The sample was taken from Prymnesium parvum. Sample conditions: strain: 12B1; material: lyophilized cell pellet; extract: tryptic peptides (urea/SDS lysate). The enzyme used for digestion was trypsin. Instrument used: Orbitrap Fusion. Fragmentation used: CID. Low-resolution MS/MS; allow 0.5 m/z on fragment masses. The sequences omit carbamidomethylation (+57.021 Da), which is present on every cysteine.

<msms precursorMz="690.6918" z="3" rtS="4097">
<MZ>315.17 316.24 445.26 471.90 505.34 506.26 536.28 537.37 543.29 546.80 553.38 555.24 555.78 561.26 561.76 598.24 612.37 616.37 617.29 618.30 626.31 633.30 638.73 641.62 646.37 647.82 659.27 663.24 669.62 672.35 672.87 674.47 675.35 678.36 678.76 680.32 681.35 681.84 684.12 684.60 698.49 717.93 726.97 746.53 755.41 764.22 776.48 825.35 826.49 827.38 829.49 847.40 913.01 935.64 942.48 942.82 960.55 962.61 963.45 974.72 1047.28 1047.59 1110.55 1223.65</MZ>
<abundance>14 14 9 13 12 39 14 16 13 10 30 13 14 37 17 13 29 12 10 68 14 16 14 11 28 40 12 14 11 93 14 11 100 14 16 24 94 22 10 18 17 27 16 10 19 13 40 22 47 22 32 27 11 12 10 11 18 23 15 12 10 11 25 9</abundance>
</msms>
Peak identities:
y5	561.26
y6 +G	618.30
y7 +G	675.35
y8 +T	776.48
y9 +A	847.40
y10 +L	960.55
y11++ +L	537.37
b10	1110.55
b10++	555.78
b11 +L	1223.65
b11++	612.37
b12++ +A	647.82
b13++ +T	698.49
b14++ +G	726.97
b15++ +G	755.41
b19++	962.61
y5-H2O	543.29
b10-H2O++	546.80
b14-H2O++	717.93
b15-H2O++	746.53
ID: VM[+15.9949]THPSTNILLATGGPAM[+15.9949]VK
Estimated confidence: almost certain
Modified residues: oxidation on M2 and oxidation on M18 | Formula: C89H152N24O28S2 | Theoretical neutral mass: 2069.0649 Da | Share of listed intensity explained: 39% | Backbone bonds with an ion: 8 of 19 | Neutral mass: 2069.054 Da